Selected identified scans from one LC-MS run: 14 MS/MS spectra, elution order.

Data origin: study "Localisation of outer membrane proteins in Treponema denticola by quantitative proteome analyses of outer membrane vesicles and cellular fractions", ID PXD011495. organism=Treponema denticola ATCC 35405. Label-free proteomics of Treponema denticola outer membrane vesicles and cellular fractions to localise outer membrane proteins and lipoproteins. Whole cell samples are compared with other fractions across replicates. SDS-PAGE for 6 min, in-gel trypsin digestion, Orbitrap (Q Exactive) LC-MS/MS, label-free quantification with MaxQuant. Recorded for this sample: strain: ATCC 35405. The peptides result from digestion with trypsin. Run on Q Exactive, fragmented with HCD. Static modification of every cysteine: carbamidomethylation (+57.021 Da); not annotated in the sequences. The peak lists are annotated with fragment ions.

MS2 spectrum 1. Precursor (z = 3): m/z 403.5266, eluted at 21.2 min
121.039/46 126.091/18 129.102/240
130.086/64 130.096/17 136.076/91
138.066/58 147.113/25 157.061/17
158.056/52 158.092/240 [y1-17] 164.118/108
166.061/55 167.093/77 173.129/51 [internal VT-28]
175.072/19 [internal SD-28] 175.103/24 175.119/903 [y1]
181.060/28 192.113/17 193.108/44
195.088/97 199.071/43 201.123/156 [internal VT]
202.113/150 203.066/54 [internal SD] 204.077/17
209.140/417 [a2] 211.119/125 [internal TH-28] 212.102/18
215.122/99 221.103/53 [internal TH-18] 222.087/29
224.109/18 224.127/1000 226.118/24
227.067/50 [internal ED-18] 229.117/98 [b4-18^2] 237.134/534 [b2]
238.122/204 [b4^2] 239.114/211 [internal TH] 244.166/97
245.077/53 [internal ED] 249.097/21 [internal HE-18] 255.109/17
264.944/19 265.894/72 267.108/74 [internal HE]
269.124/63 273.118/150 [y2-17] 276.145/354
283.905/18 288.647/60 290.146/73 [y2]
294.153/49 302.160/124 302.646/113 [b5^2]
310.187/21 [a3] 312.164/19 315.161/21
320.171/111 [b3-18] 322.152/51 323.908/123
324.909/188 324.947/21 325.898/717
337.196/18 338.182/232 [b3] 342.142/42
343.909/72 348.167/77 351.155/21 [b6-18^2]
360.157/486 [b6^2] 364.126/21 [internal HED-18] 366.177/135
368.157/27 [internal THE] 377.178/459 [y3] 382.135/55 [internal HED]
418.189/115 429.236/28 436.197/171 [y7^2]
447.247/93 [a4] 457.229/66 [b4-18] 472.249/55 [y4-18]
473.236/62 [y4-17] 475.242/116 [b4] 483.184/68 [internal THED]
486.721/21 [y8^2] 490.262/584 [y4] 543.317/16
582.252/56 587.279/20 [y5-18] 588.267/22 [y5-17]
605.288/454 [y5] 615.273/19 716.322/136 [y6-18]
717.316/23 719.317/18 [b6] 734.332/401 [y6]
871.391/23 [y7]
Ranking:
* HVTHEDLSDR (very strong)
PTMs: none
Chemical formula: C49H77N17O19

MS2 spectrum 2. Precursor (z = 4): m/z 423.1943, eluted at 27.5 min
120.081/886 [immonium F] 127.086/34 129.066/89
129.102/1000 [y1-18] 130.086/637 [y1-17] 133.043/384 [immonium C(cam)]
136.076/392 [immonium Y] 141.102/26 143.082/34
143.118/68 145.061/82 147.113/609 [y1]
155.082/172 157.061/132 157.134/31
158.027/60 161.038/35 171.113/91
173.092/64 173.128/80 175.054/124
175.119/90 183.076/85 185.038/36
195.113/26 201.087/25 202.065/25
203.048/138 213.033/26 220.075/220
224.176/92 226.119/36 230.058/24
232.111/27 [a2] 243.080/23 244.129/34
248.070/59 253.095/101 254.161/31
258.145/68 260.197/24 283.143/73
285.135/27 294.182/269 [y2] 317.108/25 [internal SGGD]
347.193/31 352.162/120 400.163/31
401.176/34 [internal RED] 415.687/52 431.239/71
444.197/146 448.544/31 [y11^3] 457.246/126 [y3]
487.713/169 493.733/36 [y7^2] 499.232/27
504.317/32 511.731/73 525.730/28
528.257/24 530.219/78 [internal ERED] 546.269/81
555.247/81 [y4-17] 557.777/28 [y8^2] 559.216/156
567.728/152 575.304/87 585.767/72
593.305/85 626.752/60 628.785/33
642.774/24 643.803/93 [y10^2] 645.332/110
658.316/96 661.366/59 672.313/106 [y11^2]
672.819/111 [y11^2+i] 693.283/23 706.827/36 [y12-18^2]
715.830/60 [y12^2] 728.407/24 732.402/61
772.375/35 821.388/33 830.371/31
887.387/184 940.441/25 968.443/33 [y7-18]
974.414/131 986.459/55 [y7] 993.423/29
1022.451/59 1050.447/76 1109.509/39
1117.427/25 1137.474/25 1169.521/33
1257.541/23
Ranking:
* VCSGGDKEREDYFK (very strong)
PTMs: only the fixed ones
Chemical formula: C71H108N20O26S

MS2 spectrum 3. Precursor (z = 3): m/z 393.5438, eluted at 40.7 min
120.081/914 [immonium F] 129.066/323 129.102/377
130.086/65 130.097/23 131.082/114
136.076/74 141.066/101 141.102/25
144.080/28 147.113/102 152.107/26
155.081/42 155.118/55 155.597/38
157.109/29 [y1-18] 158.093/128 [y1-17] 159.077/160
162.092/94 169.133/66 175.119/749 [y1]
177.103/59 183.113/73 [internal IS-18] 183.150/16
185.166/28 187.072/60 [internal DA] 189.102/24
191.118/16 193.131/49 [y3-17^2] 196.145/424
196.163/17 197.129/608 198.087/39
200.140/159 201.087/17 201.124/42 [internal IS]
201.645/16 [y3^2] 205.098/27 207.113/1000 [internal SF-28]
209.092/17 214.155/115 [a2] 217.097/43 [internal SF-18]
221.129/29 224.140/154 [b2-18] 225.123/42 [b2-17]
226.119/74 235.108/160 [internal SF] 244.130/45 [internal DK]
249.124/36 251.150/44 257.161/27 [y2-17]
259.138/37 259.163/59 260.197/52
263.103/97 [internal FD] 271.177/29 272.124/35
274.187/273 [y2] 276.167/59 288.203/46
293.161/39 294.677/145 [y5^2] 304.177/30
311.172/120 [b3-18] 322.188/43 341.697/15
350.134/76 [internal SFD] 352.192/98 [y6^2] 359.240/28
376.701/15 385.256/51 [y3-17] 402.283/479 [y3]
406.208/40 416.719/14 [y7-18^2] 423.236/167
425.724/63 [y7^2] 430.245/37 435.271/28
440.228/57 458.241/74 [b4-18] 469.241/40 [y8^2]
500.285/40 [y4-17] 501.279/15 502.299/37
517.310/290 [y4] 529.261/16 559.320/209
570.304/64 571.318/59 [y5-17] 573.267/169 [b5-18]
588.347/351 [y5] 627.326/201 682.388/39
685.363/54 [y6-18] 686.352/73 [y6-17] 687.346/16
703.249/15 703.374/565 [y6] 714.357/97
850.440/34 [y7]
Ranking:
* QISFDADKVR (very strong)
PTMs: none
Chemical formula: C51H83N15O17
Probable second peptide in the scan: ASGFFTR/2 at m/z 393.20, with 159.077 (b2), 276.167 (y2), 423.236 (y3), 570.304 (y4), 627.326 (y5), 714.357 (y6)

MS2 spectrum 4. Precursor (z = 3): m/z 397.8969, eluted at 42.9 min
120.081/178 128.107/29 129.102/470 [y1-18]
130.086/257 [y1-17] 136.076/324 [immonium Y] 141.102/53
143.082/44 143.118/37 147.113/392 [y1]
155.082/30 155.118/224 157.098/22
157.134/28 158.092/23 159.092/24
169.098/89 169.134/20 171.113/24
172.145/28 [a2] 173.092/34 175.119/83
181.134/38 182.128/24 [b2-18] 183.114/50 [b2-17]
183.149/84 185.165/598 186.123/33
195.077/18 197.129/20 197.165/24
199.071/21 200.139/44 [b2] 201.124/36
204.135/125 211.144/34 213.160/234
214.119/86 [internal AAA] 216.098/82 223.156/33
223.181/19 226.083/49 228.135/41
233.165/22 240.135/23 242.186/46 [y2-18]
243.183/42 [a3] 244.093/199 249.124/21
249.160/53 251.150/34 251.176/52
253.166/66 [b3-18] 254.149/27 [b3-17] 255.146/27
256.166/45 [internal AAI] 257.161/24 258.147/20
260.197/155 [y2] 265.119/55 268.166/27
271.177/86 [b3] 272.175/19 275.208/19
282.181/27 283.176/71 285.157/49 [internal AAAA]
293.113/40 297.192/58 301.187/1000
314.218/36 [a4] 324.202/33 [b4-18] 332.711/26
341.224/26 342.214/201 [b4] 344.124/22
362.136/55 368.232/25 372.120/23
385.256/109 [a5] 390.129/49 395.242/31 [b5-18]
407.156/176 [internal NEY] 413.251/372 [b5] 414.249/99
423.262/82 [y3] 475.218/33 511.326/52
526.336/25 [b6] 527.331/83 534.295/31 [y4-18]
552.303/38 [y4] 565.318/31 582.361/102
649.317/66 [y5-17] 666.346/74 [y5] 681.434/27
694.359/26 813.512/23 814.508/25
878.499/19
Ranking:
* KAAAAINEYLK (very strong)
PTMs: none
Chemical formula: C54H90N14O16

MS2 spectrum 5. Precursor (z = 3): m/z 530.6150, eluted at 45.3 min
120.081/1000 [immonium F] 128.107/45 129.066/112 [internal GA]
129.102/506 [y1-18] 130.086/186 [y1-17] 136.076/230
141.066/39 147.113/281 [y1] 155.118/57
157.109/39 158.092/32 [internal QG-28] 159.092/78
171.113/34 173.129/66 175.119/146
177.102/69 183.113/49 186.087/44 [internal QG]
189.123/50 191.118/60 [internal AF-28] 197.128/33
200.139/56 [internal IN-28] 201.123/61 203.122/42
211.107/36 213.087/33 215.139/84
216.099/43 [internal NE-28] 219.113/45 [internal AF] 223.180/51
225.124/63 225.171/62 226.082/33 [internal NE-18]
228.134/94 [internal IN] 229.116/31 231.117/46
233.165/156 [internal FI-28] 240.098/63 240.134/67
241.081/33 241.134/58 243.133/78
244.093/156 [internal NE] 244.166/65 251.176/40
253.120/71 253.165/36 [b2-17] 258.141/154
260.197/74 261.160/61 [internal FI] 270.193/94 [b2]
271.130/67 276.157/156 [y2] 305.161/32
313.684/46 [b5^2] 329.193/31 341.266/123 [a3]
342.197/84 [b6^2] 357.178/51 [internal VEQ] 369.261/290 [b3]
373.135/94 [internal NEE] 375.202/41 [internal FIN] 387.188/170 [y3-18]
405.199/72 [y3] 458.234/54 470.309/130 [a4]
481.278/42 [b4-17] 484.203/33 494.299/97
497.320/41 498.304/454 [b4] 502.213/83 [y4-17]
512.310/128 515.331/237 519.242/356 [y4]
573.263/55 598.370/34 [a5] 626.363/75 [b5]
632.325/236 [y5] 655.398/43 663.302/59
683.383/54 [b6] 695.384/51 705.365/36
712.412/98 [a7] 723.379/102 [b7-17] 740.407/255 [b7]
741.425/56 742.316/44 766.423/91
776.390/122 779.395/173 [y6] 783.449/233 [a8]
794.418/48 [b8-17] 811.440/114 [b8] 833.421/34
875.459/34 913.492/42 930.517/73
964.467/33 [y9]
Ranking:
* RLVEQGGAFINEEK (very strong)
PTMs: none
Chemical formula: C69H112N20O23

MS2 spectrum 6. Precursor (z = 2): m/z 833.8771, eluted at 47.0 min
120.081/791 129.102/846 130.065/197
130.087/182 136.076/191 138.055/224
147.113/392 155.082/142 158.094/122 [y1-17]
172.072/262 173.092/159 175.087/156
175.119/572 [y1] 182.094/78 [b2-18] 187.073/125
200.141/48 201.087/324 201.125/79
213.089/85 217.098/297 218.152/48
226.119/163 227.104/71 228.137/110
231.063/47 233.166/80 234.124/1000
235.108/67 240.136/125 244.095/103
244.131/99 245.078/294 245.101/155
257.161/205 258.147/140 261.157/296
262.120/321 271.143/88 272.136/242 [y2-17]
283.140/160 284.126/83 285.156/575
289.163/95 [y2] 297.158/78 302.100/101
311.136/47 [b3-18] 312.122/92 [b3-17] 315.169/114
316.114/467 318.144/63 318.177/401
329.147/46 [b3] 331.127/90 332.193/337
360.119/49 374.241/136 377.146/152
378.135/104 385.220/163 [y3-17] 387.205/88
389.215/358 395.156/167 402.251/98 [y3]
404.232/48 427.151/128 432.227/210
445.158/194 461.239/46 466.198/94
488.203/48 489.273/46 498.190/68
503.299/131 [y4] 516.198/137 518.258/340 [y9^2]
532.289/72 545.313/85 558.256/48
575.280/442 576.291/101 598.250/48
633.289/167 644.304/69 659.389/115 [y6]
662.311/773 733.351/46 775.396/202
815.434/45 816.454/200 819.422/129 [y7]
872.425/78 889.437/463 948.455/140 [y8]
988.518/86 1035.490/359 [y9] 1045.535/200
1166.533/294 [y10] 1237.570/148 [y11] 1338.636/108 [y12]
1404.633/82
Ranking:
* QAETAMSECGVTLNR (very strong)
PTMs: only the fixed ones
Chemical formula: C65H111N21O26S2
Probable second peptide in the scan: NFDDEGVNISGGEGQK/2 at m/z 833.37, with 147.113 (y1), 262.120 (b2), 332.193 (y3), 377.146 (b3), 461.239 (y4), 575.280 (y6), 662.311 (y7), 775.396 (y8), 889.437 (y9), 1045.535 (y11), 1404.633 (y14)

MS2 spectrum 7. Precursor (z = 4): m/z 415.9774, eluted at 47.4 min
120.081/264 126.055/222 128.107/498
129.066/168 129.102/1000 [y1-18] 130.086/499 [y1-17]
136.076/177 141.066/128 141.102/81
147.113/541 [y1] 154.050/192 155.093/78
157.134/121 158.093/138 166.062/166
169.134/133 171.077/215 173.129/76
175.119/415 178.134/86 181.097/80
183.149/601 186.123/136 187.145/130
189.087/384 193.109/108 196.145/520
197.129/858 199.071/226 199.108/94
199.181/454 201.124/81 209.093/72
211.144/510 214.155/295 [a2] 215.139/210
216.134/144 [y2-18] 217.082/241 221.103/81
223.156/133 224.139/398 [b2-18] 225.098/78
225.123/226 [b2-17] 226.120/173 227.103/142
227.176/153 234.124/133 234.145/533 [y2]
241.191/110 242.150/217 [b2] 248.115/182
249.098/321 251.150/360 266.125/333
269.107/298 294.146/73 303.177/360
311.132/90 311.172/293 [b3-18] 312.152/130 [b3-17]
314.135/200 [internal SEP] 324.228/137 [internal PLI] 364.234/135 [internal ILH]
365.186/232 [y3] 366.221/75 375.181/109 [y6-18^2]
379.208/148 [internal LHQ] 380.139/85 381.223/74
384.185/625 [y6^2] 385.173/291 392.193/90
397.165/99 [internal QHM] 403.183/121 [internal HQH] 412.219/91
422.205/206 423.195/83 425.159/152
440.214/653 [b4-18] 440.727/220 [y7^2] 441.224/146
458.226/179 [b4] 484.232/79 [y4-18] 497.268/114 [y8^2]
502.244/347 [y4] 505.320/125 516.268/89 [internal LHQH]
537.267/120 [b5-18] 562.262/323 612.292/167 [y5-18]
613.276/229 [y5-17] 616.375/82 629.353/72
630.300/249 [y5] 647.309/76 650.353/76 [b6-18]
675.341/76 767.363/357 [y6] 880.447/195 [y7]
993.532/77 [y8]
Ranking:
* QLSEPLILHQHMSK (very strong)
PTMs: none
Chemical formula: C73H121N21O21S

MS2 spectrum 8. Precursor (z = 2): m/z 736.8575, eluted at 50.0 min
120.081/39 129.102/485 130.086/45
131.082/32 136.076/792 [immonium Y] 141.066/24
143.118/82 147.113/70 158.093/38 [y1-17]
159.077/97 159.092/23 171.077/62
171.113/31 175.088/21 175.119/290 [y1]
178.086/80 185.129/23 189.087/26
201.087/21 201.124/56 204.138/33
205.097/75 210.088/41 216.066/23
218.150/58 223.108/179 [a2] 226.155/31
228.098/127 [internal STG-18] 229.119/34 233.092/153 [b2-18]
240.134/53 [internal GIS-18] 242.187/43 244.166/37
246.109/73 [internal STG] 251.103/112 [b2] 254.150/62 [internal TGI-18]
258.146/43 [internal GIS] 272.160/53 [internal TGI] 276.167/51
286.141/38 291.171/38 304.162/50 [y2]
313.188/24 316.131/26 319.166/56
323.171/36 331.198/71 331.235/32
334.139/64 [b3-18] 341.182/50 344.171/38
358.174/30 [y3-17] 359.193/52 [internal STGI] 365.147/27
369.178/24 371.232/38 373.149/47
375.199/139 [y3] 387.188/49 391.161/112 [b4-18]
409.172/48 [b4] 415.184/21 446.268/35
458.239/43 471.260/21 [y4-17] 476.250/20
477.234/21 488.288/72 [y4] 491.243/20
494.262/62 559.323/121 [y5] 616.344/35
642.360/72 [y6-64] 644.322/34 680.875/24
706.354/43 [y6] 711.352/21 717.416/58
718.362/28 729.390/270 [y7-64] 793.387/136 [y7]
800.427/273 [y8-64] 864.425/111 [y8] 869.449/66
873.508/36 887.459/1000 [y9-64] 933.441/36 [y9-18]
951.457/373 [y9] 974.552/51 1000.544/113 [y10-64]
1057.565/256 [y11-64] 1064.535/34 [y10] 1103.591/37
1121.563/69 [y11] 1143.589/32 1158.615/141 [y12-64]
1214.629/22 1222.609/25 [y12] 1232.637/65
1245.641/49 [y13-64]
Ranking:
* YSTGISASM[Oxidation]ALAER (very strong)
PTMs: oxidation on M9
Chemical formula: C61H101N17O23S

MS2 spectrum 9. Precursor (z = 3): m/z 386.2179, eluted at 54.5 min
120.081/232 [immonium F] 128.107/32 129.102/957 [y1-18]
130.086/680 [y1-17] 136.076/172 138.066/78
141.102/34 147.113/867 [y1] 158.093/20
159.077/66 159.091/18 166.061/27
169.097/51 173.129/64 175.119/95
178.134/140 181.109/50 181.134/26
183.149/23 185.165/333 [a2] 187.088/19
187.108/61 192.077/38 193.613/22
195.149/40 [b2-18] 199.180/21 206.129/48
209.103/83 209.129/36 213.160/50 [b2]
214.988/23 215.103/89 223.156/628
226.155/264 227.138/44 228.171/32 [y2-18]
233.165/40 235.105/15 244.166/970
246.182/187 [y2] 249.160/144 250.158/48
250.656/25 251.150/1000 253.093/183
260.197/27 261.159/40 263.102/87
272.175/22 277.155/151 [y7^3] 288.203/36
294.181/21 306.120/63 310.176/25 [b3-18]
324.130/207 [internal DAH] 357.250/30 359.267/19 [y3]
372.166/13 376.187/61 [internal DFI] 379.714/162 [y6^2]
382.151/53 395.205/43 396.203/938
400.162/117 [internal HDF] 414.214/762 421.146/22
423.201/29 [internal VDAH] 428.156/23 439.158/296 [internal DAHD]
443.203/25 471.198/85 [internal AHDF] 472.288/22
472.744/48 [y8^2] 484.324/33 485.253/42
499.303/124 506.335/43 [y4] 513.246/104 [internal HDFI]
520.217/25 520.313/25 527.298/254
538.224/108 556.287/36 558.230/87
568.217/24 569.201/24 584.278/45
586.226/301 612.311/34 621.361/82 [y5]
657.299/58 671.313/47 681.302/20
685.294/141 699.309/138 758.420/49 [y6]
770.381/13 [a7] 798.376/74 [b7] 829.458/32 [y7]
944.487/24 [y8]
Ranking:
* LVDAHDFIVK (very strong)
PTMs: none
Chemical formula: C54H85N13O15

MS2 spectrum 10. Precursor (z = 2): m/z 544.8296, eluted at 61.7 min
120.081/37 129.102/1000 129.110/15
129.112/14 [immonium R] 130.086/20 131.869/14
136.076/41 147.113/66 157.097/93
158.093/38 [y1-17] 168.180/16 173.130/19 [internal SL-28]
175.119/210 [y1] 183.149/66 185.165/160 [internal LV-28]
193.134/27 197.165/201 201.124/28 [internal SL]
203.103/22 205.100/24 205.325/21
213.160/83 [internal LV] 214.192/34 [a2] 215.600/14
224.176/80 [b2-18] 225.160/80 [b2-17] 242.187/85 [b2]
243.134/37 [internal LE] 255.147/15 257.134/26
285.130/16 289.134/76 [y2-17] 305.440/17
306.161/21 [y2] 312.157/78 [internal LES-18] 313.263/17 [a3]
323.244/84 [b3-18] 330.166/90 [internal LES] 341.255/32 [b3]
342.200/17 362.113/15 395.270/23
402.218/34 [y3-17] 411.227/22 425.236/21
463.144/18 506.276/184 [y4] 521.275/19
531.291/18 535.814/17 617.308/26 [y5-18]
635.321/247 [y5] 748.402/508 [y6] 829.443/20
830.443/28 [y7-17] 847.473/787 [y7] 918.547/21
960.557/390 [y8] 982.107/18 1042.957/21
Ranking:
* KLVLESLMR (very strong)
PTMs: none
Chemical formula: C48H89N13O13S

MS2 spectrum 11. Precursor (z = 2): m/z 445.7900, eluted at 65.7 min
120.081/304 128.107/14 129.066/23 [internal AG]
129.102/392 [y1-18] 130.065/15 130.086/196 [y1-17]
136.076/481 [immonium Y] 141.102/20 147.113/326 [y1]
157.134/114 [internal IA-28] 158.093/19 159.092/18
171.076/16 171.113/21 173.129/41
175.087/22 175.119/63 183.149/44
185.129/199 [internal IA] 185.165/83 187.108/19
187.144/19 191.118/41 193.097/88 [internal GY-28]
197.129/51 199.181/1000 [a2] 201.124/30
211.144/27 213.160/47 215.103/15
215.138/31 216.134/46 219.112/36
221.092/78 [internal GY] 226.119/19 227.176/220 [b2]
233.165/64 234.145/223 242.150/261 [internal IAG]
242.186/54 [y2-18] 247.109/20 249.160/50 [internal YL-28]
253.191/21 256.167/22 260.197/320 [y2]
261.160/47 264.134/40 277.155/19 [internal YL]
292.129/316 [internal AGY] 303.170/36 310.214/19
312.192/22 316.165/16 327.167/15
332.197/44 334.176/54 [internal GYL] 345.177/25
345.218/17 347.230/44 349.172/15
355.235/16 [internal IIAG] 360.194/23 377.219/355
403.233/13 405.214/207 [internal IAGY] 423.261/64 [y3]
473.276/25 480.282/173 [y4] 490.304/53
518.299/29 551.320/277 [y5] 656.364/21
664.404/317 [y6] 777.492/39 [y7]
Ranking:
* LIIAGYLK (very strong)
PTMs: none
Chemical formula: C44H75N9O10

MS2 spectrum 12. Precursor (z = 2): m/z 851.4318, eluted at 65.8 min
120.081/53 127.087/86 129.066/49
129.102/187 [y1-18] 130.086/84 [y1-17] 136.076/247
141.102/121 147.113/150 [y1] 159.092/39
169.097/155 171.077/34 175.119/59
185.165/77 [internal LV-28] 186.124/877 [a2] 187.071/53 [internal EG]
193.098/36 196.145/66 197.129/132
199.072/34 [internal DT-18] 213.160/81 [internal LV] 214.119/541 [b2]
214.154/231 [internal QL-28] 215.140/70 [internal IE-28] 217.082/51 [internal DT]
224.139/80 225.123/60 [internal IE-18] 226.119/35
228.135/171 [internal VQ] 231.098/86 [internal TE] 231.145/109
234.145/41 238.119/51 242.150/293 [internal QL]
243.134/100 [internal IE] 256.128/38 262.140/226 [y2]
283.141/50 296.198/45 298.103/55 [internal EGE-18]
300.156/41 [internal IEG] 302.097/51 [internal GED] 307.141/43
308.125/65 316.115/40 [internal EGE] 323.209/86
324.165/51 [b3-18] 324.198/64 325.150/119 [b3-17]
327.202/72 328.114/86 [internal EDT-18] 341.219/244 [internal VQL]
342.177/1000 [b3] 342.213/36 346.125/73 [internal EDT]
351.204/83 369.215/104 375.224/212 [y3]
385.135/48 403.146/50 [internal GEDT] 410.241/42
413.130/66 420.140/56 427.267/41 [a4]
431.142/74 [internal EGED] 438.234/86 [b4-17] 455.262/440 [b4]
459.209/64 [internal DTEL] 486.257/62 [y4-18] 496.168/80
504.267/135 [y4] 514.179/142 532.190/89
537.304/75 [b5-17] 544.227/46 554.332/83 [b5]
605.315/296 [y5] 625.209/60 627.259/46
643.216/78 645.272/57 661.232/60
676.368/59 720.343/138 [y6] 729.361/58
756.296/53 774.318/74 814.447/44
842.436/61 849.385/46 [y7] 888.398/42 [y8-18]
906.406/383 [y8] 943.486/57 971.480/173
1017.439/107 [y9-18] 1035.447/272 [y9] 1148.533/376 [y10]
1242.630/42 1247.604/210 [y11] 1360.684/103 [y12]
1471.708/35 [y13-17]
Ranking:
* NVQLVIEGEDTELDK (very strong)
PTMs: none
Chemical formula: C72H120N18O29

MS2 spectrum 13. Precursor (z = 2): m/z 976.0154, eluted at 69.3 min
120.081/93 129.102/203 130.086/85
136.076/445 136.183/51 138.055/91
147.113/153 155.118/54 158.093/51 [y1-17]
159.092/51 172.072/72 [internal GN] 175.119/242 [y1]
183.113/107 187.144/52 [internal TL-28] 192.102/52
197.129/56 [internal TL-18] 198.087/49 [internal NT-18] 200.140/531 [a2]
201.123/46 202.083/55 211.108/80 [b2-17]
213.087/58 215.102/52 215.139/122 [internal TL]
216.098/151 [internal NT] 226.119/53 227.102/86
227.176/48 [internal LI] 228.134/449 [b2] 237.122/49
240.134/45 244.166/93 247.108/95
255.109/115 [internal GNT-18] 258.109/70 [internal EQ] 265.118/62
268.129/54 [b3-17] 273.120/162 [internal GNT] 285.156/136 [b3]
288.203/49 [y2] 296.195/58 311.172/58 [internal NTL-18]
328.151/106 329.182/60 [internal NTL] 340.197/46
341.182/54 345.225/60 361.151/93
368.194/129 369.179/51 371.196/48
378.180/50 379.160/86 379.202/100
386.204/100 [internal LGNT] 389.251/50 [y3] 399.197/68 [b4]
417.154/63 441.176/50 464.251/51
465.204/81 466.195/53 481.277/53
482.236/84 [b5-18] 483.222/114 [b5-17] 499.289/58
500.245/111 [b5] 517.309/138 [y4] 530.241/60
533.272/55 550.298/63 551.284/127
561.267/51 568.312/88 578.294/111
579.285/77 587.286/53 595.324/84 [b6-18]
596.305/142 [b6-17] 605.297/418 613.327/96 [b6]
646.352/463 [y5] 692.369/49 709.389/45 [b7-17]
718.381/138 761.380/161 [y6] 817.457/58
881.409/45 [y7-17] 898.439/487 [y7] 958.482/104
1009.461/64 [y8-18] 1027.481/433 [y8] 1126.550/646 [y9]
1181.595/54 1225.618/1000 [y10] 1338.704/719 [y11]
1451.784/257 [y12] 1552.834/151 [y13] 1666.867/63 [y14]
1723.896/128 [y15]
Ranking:
* NLGNTLIVVEHDEQTLR (very strong)
PTMs: none
Chemical formula: C83H139N25O29

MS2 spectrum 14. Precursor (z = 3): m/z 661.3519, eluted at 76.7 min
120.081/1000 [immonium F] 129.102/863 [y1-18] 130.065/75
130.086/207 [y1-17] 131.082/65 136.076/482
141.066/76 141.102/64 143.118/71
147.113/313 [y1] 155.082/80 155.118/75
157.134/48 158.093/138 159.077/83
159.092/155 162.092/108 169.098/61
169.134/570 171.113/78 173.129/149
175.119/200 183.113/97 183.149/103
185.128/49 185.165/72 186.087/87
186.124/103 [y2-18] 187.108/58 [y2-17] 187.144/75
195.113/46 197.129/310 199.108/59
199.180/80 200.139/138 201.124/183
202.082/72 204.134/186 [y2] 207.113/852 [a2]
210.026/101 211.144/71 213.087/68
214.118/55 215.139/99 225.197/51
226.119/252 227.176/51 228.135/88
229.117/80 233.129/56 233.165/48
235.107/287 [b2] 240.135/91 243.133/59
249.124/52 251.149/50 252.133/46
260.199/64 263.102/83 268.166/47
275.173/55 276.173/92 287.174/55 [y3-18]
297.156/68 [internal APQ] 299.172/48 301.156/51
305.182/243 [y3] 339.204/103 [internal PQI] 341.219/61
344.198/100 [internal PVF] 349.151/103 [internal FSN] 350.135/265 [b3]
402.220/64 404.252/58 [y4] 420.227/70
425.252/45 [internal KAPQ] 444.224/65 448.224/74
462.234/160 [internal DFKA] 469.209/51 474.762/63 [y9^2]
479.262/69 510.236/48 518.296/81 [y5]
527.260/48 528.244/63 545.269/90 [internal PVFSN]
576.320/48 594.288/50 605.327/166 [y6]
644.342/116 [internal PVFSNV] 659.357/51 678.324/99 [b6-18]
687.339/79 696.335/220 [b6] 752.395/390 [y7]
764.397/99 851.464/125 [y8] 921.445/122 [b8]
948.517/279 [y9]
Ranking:
* SFDFKAPQIPVFSNVTGK (very strong)
PTMs: none
Chemical formula: C93H140N22O26